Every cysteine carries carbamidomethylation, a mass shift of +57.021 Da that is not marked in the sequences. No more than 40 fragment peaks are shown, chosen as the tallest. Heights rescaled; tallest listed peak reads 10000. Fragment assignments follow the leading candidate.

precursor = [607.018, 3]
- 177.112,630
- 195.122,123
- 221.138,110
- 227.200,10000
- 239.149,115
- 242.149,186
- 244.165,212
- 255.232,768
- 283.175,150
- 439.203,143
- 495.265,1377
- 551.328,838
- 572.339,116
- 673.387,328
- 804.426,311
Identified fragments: 244.165 [y2 +PK]; 572.339 [y5 +TNL]; 673.387 [y6 +T]; 804.426 [y7 +M]
Interpretation: GILQLLYTLMTTNLPK (strong, 90%)
Chemical formula: C84H143N19O23S | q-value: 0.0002 | Measured neutral mass: 1818.032 Da | Residues the ladder does not order: G1-L9, T12-L14, P15-K16

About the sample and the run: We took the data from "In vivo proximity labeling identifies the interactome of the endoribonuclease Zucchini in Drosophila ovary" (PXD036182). Organism(s): Drosophila melanogaster. Sample details: material: ovary; genotype: transgenic Zucchini-TurboID; treatment: bait: Zucchini-TurboID; extract: streptavidin-enriched biotinylated peptides. Cleaved with trypsin. Instrument: Orbitrap Eclipse; fragmentation: HCD.